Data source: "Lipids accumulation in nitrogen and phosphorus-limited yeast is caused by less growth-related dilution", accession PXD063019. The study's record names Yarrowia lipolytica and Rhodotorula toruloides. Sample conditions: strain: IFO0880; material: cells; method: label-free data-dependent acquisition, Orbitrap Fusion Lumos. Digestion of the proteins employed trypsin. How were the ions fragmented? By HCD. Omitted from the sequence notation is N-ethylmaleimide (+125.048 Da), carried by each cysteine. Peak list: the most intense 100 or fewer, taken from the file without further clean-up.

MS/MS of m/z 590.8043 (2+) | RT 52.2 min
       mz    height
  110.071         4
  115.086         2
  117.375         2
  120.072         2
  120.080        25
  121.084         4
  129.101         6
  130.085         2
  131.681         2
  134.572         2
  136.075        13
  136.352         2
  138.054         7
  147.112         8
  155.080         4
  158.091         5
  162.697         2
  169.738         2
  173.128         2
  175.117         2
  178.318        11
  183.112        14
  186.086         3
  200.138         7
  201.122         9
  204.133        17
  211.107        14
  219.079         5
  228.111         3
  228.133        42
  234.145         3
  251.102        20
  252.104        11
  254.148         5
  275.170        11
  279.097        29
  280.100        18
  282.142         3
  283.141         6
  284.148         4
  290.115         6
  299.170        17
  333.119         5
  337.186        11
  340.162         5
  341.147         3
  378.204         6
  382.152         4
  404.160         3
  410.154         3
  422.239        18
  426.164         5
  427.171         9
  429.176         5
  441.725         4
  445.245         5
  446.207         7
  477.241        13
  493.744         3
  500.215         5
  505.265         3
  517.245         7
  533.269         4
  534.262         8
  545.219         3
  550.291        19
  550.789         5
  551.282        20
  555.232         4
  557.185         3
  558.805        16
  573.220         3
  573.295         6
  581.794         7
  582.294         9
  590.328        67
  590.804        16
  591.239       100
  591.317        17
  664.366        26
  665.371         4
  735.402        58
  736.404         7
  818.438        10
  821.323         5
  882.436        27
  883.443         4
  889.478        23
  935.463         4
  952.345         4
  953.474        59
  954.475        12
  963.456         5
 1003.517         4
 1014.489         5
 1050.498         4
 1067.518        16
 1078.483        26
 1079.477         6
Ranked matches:
* LNAM(+15.99)ALEFAGK	0.99
Modifications: oxidation on M4
Calculated mass: 1179.5958 Da
Explained intensity: 53%
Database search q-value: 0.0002
Observed mass: 1179.594 Da
Order taken from the database: none
Annotation: imm F at 120.08, imm F isotope at 121.08, y1-H2O at 129.10, y1-NH3 at 130.09, y1 at 147.11, int. NA-CO at 158.09, int. NA at 186.09, a2 at 200.14, y2 at 204.13, b2-NH3 at 211.11, int. AM(+15.99) at 219.08, b2 at 228.13, y3 at 275.17, b3-NH3 at 282.14, int. AM(+15.99)A at 290.12, b3 at 299.17, int. NAM(+15.99)A at 404.16, y4 at 422.24, b4-NH3 at 429.18, y8++ at 441.73, y9-CH4SO++ at 445.25, b4 at 446.21, y9++ at 477.24, b5-NH3 at 500.22, b5 at 517.25, y5-H2O at 533.27, y10++ at 534.26, y5 at 551.28, p-CH4SO++ at 558.81, p-H2O++ at 581.79, p-NH3++ at 582.29, p++ at 590.80, y6 at 664.37, y6 isotope at 665.37, y7 at 735.40, y7 isotope at 736.40, y8-CH4SO at 818.44, y8 at 882.44, y8 isotope at 883.44, y9-CH4SO at 889.48, y9-H2O at 935.46, y9 at 953.47, y9 isotope at 954.48, y10-CH4SO at 1003.52, y10-NH3 at 1050.50, y10 at 1067.52